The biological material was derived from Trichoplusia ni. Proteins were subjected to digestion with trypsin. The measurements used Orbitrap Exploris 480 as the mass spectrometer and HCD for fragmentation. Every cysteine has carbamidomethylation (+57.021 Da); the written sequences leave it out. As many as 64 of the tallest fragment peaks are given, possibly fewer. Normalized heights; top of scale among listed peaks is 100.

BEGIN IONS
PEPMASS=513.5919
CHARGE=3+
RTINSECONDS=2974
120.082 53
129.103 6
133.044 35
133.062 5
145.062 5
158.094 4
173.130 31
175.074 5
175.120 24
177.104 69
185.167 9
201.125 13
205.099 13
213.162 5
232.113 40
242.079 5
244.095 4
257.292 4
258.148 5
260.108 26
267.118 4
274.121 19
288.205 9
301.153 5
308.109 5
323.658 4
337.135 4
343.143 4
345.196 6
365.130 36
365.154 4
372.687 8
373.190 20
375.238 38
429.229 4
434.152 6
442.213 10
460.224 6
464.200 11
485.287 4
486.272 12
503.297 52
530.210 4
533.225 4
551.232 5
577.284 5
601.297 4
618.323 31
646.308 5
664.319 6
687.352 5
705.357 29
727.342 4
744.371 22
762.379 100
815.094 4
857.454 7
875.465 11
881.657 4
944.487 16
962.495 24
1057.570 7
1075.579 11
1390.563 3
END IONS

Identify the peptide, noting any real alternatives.
#1 GFCVISLGSDQSIR | 99%

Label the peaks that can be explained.
175.120,y1
288.205,y2
375.238,y3
503.297,y4
618.323,y5
705.357,y6
762.379,y7
875.465,y8
962.495,y9
1075.579,y10
205.099,b2
365.130,b3
464.200,b4
577.284,b5
664.319,b6
158.094,y1-NH3
485.287,y4-H2O
486.272,y4-NH3
601.297,y5-NH3
301.153,y5-NH3++
687.352,y6-H2O
744.371,y7-H2O
372.687,y7-H2O++
857.454,y8-H2O
429.229,y8-H2O++
944.487,y9-H2O
1057.570,y10-H2O
646.308,b6-H2O
177.104,a2
337.135,a3
145.062,int(GS)
173.130,int(IS-CO)
185.167,int(VI-CO)
201.125,int(IS)
213.162,int(VI)
232.113,int(CV-CO)
244.095,int(DQ)
258.148,int(SLG)
260.108,int(CV)
308.109,int(FC)
460.224,int(CVIS)
120.082,immonium F
133.044,immonium C(cam)

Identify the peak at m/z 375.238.
Peak m/z 375.238 -> y3: the last 3 residues (SIR), charge 1+.

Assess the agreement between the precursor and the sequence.
m/z (calc) = 513.5926; error = -1.3 ppm.

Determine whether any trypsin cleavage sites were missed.
Zero missed sites.

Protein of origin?
Cleavage and polyadenylation specificity factor subunit 6 (LOC113500207, A0A7E5W943), residues 128 to 141.